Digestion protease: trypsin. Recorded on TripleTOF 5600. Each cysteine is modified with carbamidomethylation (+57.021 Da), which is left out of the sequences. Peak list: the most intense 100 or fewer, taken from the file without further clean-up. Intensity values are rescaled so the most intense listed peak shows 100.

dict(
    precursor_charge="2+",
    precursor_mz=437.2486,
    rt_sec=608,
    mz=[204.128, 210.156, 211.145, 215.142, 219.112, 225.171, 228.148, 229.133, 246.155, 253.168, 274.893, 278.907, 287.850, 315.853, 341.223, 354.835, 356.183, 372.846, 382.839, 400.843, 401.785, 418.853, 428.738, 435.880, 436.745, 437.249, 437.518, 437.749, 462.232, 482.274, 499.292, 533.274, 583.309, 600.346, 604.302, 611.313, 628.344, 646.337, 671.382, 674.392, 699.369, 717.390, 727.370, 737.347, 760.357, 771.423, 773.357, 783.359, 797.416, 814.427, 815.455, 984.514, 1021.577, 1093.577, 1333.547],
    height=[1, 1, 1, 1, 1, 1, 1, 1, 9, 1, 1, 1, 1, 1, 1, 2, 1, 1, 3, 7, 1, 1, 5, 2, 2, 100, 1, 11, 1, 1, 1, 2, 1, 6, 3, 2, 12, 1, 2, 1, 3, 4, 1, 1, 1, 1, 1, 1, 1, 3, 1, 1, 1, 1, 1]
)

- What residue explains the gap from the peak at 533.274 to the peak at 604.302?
  The separation is 71.028, consistent with alanine (A) at residue mass 71.037.

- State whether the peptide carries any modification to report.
  No modifications to list.

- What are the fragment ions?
  m/z 246.155: y2 +AR
m/z 462.232: y4 +SE
m/z 533.274: y5 +A
m/z 604.302: y6 +A
m/z 717.390: y7 +L
m/z 341.223: b3 +RLA
m/z 499.292: b5 +AS
m/z 628.344: b6 +E
m/z 699.369: b7 +A
m/z 229.133: y2-17
m/z 253.168: b2-17
m/z 482.274: b5-17
m/z 611.313: b6-17
m/z 600.346: a6
m/z 671.382: a7
m/z 428.738: precursor-17^2+
m/z 437.249: precursor^2+
m/z 437.749: precursor^2+ M+1

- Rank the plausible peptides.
  RLAASEAR
Match confidence: 99%
Alternatives: n/a

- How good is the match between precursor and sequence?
  That is an error of -0.2 ppm, since the calculated m/z is 437.2487.

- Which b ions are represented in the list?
  b3, b5, b6 and b7.

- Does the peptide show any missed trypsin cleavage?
  1 missed, following R1.

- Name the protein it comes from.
  Lamin A/C (LOC110514890, A0A8C7V4P5), residues 312 to 319 (other genes whose proteins hold it: 1).